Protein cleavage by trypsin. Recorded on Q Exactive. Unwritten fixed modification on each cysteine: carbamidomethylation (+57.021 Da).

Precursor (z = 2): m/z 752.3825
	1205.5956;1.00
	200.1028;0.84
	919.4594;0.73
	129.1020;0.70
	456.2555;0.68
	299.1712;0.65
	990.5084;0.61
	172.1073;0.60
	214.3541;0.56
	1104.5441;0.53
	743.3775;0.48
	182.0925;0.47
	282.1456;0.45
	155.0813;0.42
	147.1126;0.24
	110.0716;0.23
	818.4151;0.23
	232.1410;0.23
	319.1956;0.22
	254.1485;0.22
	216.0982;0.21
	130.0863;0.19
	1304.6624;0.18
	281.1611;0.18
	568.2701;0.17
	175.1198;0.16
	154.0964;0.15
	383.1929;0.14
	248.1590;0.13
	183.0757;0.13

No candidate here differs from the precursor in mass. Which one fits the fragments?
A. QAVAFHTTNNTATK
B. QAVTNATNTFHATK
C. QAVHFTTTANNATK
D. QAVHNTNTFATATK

Best fit: B
Number of matched b and y ions: 7 for A, 12 for B, 7 for C and 8 for D.

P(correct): 99%
Matched peaks: 110.0716 is Imm-H, 129.1020 is y1-H2O, 130.0863 is y1-NH3, 147.1126 is y1, 172.1073 is a2, 182.0925 is b2-H2O, 183.0757 is b2-NH3, 200.1028 is b2, 216.0982 is int TN, 248.1590 is y2, 281.1611 is b3-H2O, 282.1456 is b3-NH3, 299.1712 is b3, 319.1956 is y3, 383.1929 is b4-NH3, 456.2555 is y4, 568.2701 is b6-NH3, 743.3775 is parent-H2O^2, 818.4151 is y7, 919.4594 is y8, 990.5084 is y9, 1104.5441 is y10, 1205.5956 is y11, 1304.6624 is y12